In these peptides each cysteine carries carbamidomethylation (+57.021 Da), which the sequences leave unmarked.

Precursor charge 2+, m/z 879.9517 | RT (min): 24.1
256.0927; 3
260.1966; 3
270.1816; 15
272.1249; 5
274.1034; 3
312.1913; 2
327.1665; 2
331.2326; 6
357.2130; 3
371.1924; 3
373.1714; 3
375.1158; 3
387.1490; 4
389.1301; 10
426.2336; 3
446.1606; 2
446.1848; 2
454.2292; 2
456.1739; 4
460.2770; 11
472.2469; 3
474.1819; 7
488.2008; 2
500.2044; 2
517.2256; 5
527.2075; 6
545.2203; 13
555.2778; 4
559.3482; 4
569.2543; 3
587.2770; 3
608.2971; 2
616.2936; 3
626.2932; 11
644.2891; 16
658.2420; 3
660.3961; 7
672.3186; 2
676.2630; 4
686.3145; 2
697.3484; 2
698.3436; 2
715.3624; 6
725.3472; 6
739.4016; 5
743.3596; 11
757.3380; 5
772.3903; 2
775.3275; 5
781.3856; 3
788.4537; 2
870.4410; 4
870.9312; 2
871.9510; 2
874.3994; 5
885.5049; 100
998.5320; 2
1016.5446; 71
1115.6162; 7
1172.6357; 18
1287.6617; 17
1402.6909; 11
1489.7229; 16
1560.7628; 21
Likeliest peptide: VVASDDGVMPQTVEAIK
P(correct): 99%
Modified residues: none | Chemical formula: C75H127N19O27S | Theoretical neutral mass: 1757.8870 Da | Precursor error: +1.1 ppm | Bond coverage: 14 of 16 | Source protein: Translation initiation factor IF-2 (infB, Q1DAM6) | Taxon: Myxococcus xanthus | Precursor neutral mass: 1757.889 Da | Peptide ends: one end was not made by the enzyme
Ions assigned: {"256.0927": "int. ASD-H2O", "260.1966": "y2", "270.1816": "b3", "272.1249": "int. DGV", "274.1034": "int. ASD", "327.1665": "int. PQT", "331.2326": "y3", "357.2130": "b4", "373.1714": "int. VASD", "375.1158": "int. SDDG", "387.1490": "int. DDGV", "389.1301": "int. ASDD", "426.2336": "int. PQTV", "454.2292": "b5-H2O", "460.2770": "y4", "555.2778": "int. PQTVE", "559.3482": "y5", "569.2543": "b6-H2O", "616.2936": "a7", "644.2891": "b7", "660.3961": "y6", "715.3624": "a8", "725.3472": "b8-H2O", "743.3596": "b8", "788.4537": "y7", "874.3994": "b9", "885.5049": "y8", "998.5320": "y9-H2O", "1016.5446": "y9", "1115.6162": "y10", "1172.6357": "y11", "1287.6617": "y12", "1402.6909": "y13", "1489.7229": "y14", "1560.7628": "y15"}

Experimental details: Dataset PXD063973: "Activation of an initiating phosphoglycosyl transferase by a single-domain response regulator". This one is from Myxococcus xanthus DK 1622. Recorded for this sample: strain: DK1622 background; material: cells. Digest: trypsin. These are HCD spectra acquired on Orbitrap Exploris 480.